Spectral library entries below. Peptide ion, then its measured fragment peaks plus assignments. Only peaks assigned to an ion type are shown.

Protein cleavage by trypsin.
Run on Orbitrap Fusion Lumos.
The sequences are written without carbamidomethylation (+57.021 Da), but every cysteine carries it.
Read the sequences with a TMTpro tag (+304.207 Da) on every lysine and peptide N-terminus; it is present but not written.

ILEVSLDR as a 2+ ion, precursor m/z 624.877
[175.1185,100] "y1"
[273.1189,21] "y2-NH3"
[305.2137,15] "intact tag"
[316.1505,5] "internal EVS"
[386.2017,8] "y3-NH3"
[390.3030,24] "a1"
[403.2294,6] "y3"
[418.2978,42] "b1"
[473.2352,8] "y4-NH3"
[490.2567,11] "y4"
[531.3815,27] "b2"
[572.3043,4] "y5-NH3"
[589.3293,58] "y5"
[615.8713,14] "precursor-H2O 2+"
[632.4276,5] "a3"
[660.4240,70] "b3"
[718.3732,16] "y6"
[759.4929,27] "b4"
[828.5114,16] "b5-H2O"
[831.4560,39] "y7"
[846.5227,29] "b5"
[941.5995,6] "b6-H2O"
[1074.6289,34] "b7"
Match confidence: almost certain, 99%

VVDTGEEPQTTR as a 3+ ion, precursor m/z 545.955
[301.6657,29] "y5 2+"
[377.2150,13] "y3"
[404.2826,48] "b1"
[503.3510,31] "b2"
[505.2732,12] "y4"
[602.3253,100] "y5"
[618.3780,43] "b3"
[719.4267,11] "b4"
[731.3702,14] "y6"
[776.4479,24] "b5"
[860.4081,7] "y7"
[877.4971,5] "a6"
[905.4927,9] "b6"
[917.4340,9] "y8"
[1034.5232,5] "b7"
Match confidence: almost certain, 99%

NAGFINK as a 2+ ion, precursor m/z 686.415
[305.2142,41] "intact tag"
[391.2631,8] "a1"
[419.2567,80] "b1"
[451.3194,56] "y1"
[462.2997,19] "a2"
[490.2939,38] "b2"
[547.3139,37] "b3"
[548.3339,8] "y2-NH3"
[565.3627,84] "y2"
[666.3889,32] "a4"
[677.4060,13] "precursor-H2O 2+"
[677.9019,38] "precursor-NH3 2+"
[678.4479,50] "y3"
[694.3838,100] "b4"
[779.4721,15] "a5"
[807.4683,70] "b5"
[825.5110,19] "y4"
[882.5368,47] "y5"
[921.5084,45] "b6"
[953.5757,38] "y6"
Match confidence: almost certain, 99%

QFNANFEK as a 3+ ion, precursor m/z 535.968
[120.0806,55] "Imm-F"
[262.1181,14] "internal FN"
[305.2139,21] "intact tag"
[405.2777,9] "a1"
[433.2722,100] "b1"
[451.3193,95] "y1"
[552.3456,9] "a2"
[562.3510,18] "y2-H2O"
[563.3107,8] "b2-NH3"
[666.3895,5] "a3"
[677.3606,2] "b3-NH3"
[694.3829,46] "b3"
[709.4239,1] "y3-H2O"
[727.4290,17] "y3"
[737.4205,9] "a4"
[765.4202,20] "b4"
[824.4453,3] "y4-NH3"
[841.4714,6] "y4"
[851.4683,4] "a5"
[862.4377,4] "b5-NH3"
[879.4633,16] "b5"
[1009.5266,1] "y6-NH3"
Match confidence: almost certain, 99%

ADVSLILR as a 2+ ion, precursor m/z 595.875
[175.1183,43] "y1"
[271.1753,14] "y2-NH3"
[288.2008,7] "y2"
[305.2126,13] "intact tag"
[314.2062,7] "internal SLI"
[376.2495,13] "b1"
[401.2855,6] "y3"
[491.2760,31] "b2"
[590.3447,10] "b3"
[659.3657,15] "b4-H2O"
[677.3770,39] "b4"
[700.4696,100] "y6"
[772.4512,10] "b5-H2O"
[790.4626,33] "b5"
[815.4989,11] "y7"
[903.5424,16] "b6"
Match confidence: almost certain, 99%